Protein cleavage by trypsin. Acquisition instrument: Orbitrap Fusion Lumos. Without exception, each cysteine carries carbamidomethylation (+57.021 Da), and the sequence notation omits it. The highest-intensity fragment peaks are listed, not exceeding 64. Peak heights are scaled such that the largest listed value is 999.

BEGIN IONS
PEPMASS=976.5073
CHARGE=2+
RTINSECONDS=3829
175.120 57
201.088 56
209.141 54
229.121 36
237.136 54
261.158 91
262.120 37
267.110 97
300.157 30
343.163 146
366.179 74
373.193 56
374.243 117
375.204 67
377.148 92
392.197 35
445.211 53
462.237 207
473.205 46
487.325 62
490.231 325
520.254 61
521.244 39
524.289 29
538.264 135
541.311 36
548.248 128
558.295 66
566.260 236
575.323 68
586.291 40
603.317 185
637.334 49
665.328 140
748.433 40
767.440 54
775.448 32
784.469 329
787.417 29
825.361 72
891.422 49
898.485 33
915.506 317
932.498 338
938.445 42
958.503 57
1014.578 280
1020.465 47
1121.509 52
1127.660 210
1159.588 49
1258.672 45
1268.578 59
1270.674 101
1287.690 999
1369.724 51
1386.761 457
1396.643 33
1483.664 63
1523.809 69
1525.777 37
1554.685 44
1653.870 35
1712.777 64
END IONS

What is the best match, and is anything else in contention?
EAVEHVCLVMPSTVRPK
Confidence: 99%

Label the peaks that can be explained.
mz,ion
201.088,b2
209.141,int. HV-CO
229.121,int. VE
237.136,int. HV
267.110,int. EH
300.157,b3
366.179,int. VEH
373.193,int. VCL
538.264,a5
541.311,int. PSTVR
548.248,b5-H2O
566.260,b5
637.334,a6
665.328,b6
767.440,y7-NH3
784.469,y7
825.361,b7
898.485,y8-NH3
915.506,y8
938.445,b8
1014.578,y9
1127.660,y10
1270.674,y11-NH3
1287.690,y11
1369.724,y12-NH3
1386.761,y12
1523.809,y13
Probably mixed in: IQSAASQFTETVNTEGDR, 2+, precursor 977.46. Ions: y1 175.120, y8 891.422, y9 1020.465, y10 1121.509, y11 1268.578, y12 1396.643, y13 1483.664, y16 1712.777